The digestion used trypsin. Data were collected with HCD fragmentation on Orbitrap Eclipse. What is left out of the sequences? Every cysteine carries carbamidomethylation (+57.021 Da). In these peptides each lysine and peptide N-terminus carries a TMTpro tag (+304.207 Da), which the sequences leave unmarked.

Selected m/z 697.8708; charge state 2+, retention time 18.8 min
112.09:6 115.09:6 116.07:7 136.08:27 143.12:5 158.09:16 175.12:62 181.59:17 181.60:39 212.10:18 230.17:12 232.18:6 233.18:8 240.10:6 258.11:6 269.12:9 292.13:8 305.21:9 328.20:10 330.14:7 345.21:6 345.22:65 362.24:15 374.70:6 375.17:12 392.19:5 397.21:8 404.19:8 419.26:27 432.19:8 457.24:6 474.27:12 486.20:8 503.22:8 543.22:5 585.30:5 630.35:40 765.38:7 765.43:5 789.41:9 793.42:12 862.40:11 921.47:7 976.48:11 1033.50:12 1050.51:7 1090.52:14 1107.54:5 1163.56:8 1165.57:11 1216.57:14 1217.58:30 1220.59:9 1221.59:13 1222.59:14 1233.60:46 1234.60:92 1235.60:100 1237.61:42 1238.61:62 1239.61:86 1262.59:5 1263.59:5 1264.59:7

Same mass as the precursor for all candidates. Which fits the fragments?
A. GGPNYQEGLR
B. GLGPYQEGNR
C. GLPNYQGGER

Chosen: A (GGPNYQEGLR). Ion types: b and y; matched: 13 for A, 3 for B and 3 for C.

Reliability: 99%
Peak identities: 112.09 -> R-NH3 immonium; 136.08 -> Y immonium; 158.09 -> y1-NH3; 175.12 -> y1; 269.12 -> int GPN; 305.21 -> cleaved tag; 328.20 -> y3-NH3; 345.22 -> y3; 362.24 -> b1; 375.17 -> int PNY; 419.26 -> b2; 432.19 -> int GPNY; 457.24 -> y4-NH3; 474.27 -> y4; 503.22 -> int PNYQ; 585.30 -> y5-NH3; 630.35 -> b4; 765.38 -> y6; 793.42 -> b5; 862.40 -> y7-NH3; 921.47 -> b6; 976.48 -> y8; 1033.50 -> y9; 1050.51 -> b7; 1107.54 -> b8